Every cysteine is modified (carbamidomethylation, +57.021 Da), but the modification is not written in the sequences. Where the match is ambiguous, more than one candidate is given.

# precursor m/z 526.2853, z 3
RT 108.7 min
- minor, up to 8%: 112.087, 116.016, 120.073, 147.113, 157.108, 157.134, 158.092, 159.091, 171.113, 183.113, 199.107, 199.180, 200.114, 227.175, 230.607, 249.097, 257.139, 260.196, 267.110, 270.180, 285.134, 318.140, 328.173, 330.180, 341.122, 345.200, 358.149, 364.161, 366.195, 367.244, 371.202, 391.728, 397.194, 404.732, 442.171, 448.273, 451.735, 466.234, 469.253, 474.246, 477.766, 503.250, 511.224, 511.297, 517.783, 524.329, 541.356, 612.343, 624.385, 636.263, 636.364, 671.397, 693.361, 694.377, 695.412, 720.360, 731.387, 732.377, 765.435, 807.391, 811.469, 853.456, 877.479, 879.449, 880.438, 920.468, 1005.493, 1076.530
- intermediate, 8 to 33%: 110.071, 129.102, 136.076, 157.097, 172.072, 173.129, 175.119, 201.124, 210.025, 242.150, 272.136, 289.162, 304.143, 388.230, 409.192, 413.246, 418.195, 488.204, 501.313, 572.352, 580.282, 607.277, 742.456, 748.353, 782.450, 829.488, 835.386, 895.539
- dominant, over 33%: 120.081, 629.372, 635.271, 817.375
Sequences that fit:
* (carb)-RQCFLSLGALVNR | high
Elemental formula: C67H113N23O19S
Calculated monoisotopic mass: 1575.8304 Da
Error: +2.3 ppm
Explained intensity: 64%
Bond coverage: 12 of 12
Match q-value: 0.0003
Measured neutral mass: 1575.834 Da
Explained peaks:
  175.119 y1
  289.162 y2
  388.230 y3
  501.313 y4
  572.352 y5
  629.372 y6
  742.456 y7
  829.488 y8
  200.114 b1
  328.173 b2
  488.204 b3
  635.271 b4
  318.140 b4++
  748.353 b5
  835.386 b6
  418.195 b6++
  1005.493 b8
  503.250 b8++
  1076.530 b9
  157.108 y1-H2O
  158.092 y1-NH3
  272.136 y2-NH3
  371.202 y3-NH3
  612.343 y6-NH3
  817.375 b6-H2O
  409.192 b6-H2O++
  607.277 a4
  720.360 a5
  807.391 a6
  171.113 int LG
  173.129 int LS-CO
  183.113 int LS-H2O
  201.124 int LS
  242.150 int LGA
  112.087 imm R-NH3
  120.081 imm F

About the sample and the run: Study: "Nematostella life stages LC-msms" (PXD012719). The sample was taken from Nematostella vectensis. Digest: trypsin. Data were collected with HCD fragmentation on Q Exactive.